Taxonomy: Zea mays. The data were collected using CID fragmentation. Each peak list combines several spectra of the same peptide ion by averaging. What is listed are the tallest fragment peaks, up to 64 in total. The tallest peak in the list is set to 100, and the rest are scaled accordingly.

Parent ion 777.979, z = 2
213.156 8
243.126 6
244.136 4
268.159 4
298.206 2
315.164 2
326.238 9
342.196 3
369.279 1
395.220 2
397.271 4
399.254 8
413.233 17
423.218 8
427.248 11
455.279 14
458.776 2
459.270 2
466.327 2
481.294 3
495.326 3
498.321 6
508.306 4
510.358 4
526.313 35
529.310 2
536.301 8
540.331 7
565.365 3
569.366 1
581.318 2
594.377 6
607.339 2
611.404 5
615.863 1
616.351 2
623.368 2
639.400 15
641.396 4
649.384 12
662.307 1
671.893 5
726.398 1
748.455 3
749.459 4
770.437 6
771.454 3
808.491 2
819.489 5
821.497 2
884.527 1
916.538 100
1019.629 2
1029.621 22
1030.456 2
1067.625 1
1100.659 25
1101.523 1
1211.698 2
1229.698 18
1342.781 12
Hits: {"IVLEALPAVLLFEK": "99%"}
Modified residues: none
Theoretical neutral mass: 1553.9433 Da
Matched intensity: 81%
Order taken from the database: I1-V2, F12-K14
Labelled peaks: 916.538 y8, 526.313 b5, 1100.659 y10, 1029.621 y9, 1229.698 y11, 413.233 internal VLEA, 639.400 b6, 455.279 b4, 1342.781 y12, 649.384 y5, 427.248 internal LEAL, 326.238 b3, 423.218 y3, 213.156 b2, 536.301 y4, 498.321 a5, 243.126 internal LE, 819.489 y7, 611.404 a6, 671.893 y12^2+, 641.396 internal PAVLLF, 508.306 b5-18, 397.271 internal AVLL, 268.159 internal PAV, 748.455 y6, 342.196 internal VLE, 1019.629 b10, 458.776 y8^2+, 1211.698 y11-18, 459.270 y8^2+ isotope